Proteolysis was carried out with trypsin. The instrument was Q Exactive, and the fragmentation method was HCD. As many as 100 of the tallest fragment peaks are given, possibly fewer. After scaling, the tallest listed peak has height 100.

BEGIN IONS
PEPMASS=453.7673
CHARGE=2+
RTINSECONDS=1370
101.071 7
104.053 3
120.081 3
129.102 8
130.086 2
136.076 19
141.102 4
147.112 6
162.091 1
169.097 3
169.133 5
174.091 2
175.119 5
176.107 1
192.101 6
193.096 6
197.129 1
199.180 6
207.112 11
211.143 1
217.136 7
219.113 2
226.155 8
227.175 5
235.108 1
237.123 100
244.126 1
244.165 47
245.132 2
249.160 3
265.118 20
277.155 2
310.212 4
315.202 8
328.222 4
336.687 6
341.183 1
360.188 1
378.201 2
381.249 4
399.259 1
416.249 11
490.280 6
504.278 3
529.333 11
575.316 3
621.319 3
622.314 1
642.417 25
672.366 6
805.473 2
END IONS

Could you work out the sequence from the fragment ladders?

For the precursor at m/z 453.7673 in charge state 2+, the neutral mass is 905.520 Da.

From the C-terminus, the y series, with water plus one proton (19.018) as its origin:
y1 147.112: +128.094 = K
y2 244.165: +97.053 = P
y3 315.202: +71.037 = A
y4 416.249: +101.047 = T
y5 529.333: +113.084 = L/I
y6 642.417: +113.084 = L/I
y7 805.473: +163.056 = Y
From: last y ion; to: whole peptide (MH+); difference: 101.05 = T

b ions in order from the N-terminus, measured from a proton (1.007):
b2 265.118: +264.111 = a gap consistent with T + Y
b3 378.201: +113.083 = L/I

With a calculated mass of 905.522 Da, TYLITAPK is the matched peptide. The steps do not tell L from I, so the letters chosen there are not shown by the ladders.

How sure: almost certain, 99%
Annotated peaks: 129.102 y1-H2O; 130.086 y1-NH3; 136.076 immonium Y; 141.102 int(AP-CO); 147.112 y1; 169.097 int(AP); 199.180 int(LI-CO); 226.155 y2-H2O; 227.175 int(LI); 237.123 a2; 244.165 y2; 249.160 int(YL-CO); 265.118 b2; 277.155 int(YL); 310.212 int(LIT-H2O); 315.202 y3; 328.222 int(LIT); 360.188 b3-H2O; 378.201 b3; 399.259 int(LITA); 416.249 y4; 529.333 y5; 642.417 y6; 805.473 y7